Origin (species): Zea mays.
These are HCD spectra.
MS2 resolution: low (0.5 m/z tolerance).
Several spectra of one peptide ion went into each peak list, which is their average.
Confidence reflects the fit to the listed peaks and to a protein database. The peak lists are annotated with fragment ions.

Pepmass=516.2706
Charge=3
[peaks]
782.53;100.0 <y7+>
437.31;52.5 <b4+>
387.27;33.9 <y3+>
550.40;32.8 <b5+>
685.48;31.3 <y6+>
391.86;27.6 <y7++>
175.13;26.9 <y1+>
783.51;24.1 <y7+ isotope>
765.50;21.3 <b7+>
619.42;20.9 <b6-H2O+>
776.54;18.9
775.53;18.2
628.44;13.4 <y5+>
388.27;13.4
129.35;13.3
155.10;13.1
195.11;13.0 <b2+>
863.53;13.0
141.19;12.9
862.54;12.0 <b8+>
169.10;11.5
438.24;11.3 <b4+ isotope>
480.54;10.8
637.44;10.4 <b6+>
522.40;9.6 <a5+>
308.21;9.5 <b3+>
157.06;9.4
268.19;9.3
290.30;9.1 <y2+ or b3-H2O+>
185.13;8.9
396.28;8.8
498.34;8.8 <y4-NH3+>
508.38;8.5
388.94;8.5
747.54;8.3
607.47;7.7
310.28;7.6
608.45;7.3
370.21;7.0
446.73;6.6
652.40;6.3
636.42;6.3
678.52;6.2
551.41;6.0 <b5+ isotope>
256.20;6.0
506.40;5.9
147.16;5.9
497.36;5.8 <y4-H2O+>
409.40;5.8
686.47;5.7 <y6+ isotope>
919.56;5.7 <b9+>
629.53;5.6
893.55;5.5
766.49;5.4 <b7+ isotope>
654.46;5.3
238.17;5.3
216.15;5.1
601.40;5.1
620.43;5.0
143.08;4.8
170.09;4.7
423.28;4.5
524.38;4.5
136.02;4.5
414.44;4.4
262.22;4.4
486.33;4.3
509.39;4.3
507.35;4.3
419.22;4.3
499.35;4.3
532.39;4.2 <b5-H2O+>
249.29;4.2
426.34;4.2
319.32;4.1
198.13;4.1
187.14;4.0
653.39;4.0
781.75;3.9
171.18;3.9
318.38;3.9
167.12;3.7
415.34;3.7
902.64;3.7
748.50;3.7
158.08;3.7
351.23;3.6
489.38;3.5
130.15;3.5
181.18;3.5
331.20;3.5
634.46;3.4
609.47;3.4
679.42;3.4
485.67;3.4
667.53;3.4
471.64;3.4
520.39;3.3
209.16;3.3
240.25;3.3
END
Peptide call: HGLEISQPGLQPDR (0.99)
Molecular formula: C66H107N21O22 | Calculated monoisotopic mass: 1545.7900 Da | Bond coverage: 10 of 13 | Residues the ladder does not order: H1-G2, L10-Q11, P12-D13